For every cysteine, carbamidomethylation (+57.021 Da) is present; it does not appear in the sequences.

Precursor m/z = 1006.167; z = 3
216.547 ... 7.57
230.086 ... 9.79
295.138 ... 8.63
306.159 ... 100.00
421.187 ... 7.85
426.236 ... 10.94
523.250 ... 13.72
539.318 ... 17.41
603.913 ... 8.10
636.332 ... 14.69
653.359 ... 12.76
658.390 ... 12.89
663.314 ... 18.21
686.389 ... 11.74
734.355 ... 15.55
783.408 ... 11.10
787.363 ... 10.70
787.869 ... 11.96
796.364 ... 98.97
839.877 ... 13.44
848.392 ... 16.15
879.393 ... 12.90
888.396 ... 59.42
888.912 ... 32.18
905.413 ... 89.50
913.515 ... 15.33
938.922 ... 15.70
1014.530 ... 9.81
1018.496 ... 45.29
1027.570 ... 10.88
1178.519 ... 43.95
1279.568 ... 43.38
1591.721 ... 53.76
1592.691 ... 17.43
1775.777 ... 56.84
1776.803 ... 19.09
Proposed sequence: INPGTGIIFNITPSPGGTTCLGNAELDMR
Assignment confidence: 99%
Modifications: only the fixed ones
Chemical formula: C129H210N36O43S2
Theoretical neutral mass: 3015.4794 Da
Matched intensity: 85%
Bond coverage: 16 of 28
Source protein: FAD Malate-dehydrogenase (MDH-FAD) (TGGT1_288500, S7VY67)
Protein positions: 494-522
Order not shown by the fragments: I1-I7, I8-F9, P15-T18, E25-L26, M28-R29
What each peak is: 306.159 y2; 421.187 y3; 663.314 y5; 734.355 y6; 848.392 y7; 905.413 y8; 1018.496 y9; 1178.519 y10; 1279.568 y11; 1591.721 y15; 796.364 y15²⁺; 839.877 y16²⁺; 1775.777 y17; 888.396 y17²⁺; 938.922 y18²⁺; 653.359 b7; 913.515 b9; 1027.570 b10; 787.363 y15-H2O²⁺; 879.393 y17-H2O²⁺; 523.250 b6-NH3; 636.332 b7-NH3; 426.236 int(NITP); 539.318 int(PGTGII); 787.869 y15-H2O²⁺ iso1

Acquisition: The sample material stems from Toxoplasma gondii GT1. RON4 immunoprecipitate run into SDS-PAGE gel, in-gel trypsin digestion, nanoLC (Easy nLC 1000, C18) on Q Exactive Plus Orbitrap. The digestion used trypsin. Data were collected on Q Exactive Plus.